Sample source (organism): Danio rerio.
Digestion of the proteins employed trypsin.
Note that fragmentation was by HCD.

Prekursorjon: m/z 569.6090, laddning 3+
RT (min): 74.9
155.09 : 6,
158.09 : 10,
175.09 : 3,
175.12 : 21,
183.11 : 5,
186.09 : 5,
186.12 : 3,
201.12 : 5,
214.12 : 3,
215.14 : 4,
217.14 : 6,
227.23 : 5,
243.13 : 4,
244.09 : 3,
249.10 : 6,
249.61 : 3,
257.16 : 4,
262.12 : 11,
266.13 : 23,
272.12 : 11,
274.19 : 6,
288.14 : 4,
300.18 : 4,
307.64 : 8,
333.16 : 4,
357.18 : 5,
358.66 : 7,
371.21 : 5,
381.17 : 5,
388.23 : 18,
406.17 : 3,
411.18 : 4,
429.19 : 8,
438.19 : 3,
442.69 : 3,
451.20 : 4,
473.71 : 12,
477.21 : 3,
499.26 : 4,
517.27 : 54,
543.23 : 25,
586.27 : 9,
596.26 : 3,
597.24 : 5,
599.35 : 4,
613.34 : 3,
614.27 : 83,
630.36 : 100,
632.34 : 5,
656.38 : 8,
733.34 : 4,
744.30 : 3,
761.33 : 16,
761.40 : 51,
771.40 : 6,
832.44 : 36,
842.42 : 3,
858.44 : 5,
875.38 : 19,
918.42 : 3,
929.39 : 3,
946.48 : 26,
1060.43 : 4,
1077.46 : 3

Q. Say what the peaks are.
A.
y1	175.12
y2	274.19
y3	388.23
y4	517.27
y5	630.36
y6	761.40
y7	832.44
y8	946.48
b2	266.13
b3	429.19
b4	543.23
b4^2+	272.12
b5	614.27
b5^2+	307.64
b6	761.33
b6^2+	381.17
b7	875.38
b7^2+	438.19
b8^2+	473.71
b9	1077.46
y1-17	158.09
y2-17	257.16
y3-17	371.21
y4-18	499.26
y5-17	613.34
b2-17	249.10
b3-18	411.18
b5-18	596.26
b5-17	597.24
b8-17	929.39
b9-17	1060.43
a5	586.27
a6	733.34
internal-NA	186.09
internal-NV-28	186.12
internal-NV	214.12
internal-LE-28	215.14
internal-LE	243.13
internal-EN	244.09
internal-FN	262.12
internal-NAF	333.16
internal-LEN	357.18
internal-QYN	406.17
internal-QYNA	477.21

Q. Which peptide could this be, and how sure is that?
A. {"HQYNAFNAMLENVR": "99%"}

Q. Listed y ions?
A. y1, y2, y3, y4, y5, y6, y7 and y8.

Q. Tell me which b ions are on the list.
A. b2, b3, b4, b5, b6, b7, b8 and b9.

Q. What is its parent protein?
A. Rapunzel 2 (rpz2, B9VEN1), residues 96 to 109.

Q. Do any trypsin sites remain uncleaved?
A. Zero missed sites.